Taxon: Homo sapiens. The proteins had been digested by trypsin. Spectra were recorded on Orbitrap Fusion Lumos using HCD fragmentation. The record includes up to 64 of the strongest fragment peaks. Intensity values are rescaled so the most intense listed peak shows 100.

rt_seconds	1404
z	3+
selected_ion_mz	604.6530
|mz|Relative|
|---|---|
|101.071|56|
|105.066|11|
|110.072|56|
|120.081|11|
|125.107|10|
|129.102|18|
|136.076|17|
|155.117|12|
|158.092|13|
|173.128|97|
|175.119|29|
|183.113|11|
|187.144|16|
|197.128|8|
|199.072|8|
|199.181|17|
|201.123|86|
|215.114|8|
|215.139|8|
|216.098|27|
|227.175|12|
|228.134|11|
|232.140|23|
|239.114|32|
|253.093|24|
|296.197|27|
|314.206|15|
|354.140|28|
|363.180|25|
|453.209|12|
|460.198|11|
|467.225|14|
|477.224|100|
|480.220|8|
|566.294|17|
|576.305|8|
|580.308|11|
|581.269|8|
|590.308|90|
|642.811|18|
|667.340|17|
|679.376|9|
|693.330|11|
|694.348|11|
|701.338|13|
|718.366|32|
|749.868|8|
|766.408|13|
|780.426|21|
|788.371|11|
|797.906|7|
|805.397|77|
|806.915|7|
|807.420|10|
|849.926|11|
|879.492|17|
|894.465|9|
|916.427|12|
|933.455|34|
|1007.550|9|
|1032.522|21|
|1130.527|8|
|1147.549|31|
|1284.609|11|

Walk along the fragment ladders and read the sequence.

A precursor at m/z 604.6530 with charge 3+ means a neutral mass of 1810.937 Da.

y series, read from the C-terminus, starting from water plus a proton (19.018):
y1 175.119: +156.101 = R
y2 232.140: +57.021 = G
y3 363.180: +131.040 = M
y4 477.224: +114.044 = N
y5 590.308: +113.084 = L/I
y6 718.366: +128.058 = Q
y7 805.397: +87.031 = S
y8 933.455: +128.058 = Q
y9 1032.522: +99.067 = V
y10 1147.549: +115.027 = D
y11 1284.609: +137.060 = H
Last y ion to whole peptide (MH+): 527.34 = unidentified residues

With a proton (1.007) as the starting point, the b ladder from the N-terminus reads:
b2 201.123: +200.116 = a mass that would fit L/I + S, or T + V
b3 314.206: +113.083 = L/I
b ion 780.426: +466.220 = unidentified residues
b ion 879.492: +99.066 = V
b ion 1007.550: +128.058 = Q

b 314.206 plus y 1284.609 differs from the neutral mass plus two protons by 214.14 = a mass that would fit L/I + T

These steps get as far as {200.116}L{214.14}HDVQSQLNMGR, leaving the gaps open. Read L as L or I.

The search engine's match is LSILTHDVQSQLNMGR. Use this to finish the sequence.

- LS: calculated 200.116, observed 200.116
- LT: calculated 214.132, observed 214.14
The peptide's calculated mass is 1810.936 Da.

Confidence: 0.99
Peaks accounted for: 175.119: y1, 232.140: y2, 363.180: y3, 477.224: y4, 239.114: y4++, 590.308: y5, 718.366: y6, 805.397: y7, 933.455: y8, 1032.522: y9, 1147.549: y10, 1284.609: y11, 642.811: y11++, 693.330: y12++, 749.868: y13++, 849.926: y15++, 201.123: b2, 314.206: b3, 780.426: b7, 879.492: b8, 1007.550: b9, 158.092: y1-NH3, 215.114: y2-NH3, 460.198: y4-NH3, 701.338: y6-NH3, 788.371: y7-NH3, 916.427: y8-NH3, 1130.527: y10-NH3, 797.906: y14-NH3++, 183.113: b2-H2O, 296.197: b3-H2O, 173.128: a2, 187.144: int(LT-CO), 197.128: int(LT-H2O), 199.181: int(IL-CO), 215.139: int(LT), 216.098: int(QS), 227.175: int(IL), 228.134: int(VQ), 253.093: int(HD), 354.140: int(THD), 453.209: int(THDV), 467.225: int(LTHD), 480.220: int(HDVQ), 101.071: imm Q, 110.072: imm H